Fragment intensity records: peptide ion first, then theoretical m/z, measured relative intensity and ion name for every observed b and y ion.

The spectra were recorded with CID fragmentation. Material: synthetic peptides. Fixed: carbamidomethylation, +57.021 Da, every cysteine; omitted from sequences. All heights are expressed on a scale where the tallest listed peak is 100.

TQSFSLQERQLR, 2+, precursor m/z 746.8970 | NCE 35
230.114(18) "b2"
288.203(9) "y2"
317.146(14) "b3"
415.236(14) "y6^2"
416.262(73) "y3"
471.778(14) "y7^2"
515.294(23) "y8^2"
572.363(100) "y4"
588.828(27) "y9^2"
603.299(5) "b10^2"
632.344(45) "y10^2"
659.841(5) "b11^2"
664.330(5) "b6"
696.373(23) "y11^2"
701.405(14) "y5"
921.431(18) "b8"
942.548(5) "y7"
1029.580(5) "y8"
1077.532(27) "b9"
1205.591(18) "b10"
1263.680(9) "y10"
1318.675(77) "b11"

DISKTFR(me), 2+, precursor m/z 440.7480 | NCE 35
189.135(14) "y1"
229.118(16) "b2"
283.176(4) "y4^2"
316.150(7) "b3"
326.692(95) "y5^2"
336.203(10) "y2"
383.235(79) "y6^2"
437.251(11) "y3"
545.293(3) "b5"
565.346(24) "y4"
652.378(100) "y5"
692.361(2) "b6"

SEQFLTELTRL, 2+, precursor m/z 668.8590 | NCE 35
217.082(2) "b2"
288.203(9) "y2"
345.140(3) "b3"
389.251(10) "y3"
492.209(4) "b4"
502.335(6) "y4"
560.822(9) "y9^2"
603.312(100) "b10^2"
605.293(14) "b5"
625.343(4) "y10^2"
631.377(12) "y5"
706.341(3) "b6"
732.425(19) "y6"
835.383(3) "b7"
845.509(9) "y7"
948.467(8) "b8"
992.578(8) "y8"
1049.515(8) "b9"
1120.636(2) "y9"
1205.616(5) "b10"

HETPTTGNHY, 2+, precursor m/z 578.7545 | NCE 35
182.081(2) "y1"
267.109(84) "b2"
283.632(3) "b5^2"
319.140(14) "y2"
368.156(26) "b3"
395.180(8) "y7^2"
419.688(4) "b8^2"
433.183(6) "y3"
445.704(21) "y8^2"
465.209(15) "b4"
488.218(95) "b9^2"
490.204(9) "y4"
510.225(8) "y9^2"
566.257(23) "b5"
591.252(10) "y5"
667.305(2) "b6"
692.300(2) "y6"
724.326(9) "b7"
789.353(53) "y7"
838.369(22) "b8"
890.400(100) "y8"
975.428(2) "b9"
1019.443(24) "y9"

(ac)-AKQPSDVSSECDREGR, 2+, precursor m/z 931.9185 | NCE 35
361.183(35) "y3"
370.208(21) "b3"
428.214(5) "b8^2"
467.261(5) "b4"
471.730(3) "b9^2"
504.712(5) "y8^2"
517.284(62) "y4"
536.251(5) "b10^2"
548.228(6) "y9^2"
554.293(4) "b5"
597.762(36) "y10^2"
616.267(4) "b11^2"
632.311(6) "y5"
655.276(12) "y11^2"
669.320(50) "b6"
698.792(5) "y12^2"
747.318(75) "y13^2"
751.831(3) "b13^2"
768.389(11) "b7"
792.342(20) "y6"
811.347(6) "y14^2"
816.352(6) "b14^2"
844.863(13) "b15^2"
855.421(3) "b8"
875.395(20) "y15^2"
921.384(3) "y7"
942.453(4) "b9"
1008.416(6) "y8"
1071.495(5) "b10"
1095.448(12) "y9"
1194.517(100) "y10"
1231.526(3) "b11"
1309.544(2) "y11"
1346.553(53) "b12"
1396.576(2) "y12"
1493.629(13) "y13"
1502.654(3) "b13"
1631.697(25) "b14"
1688.718(11) "b15"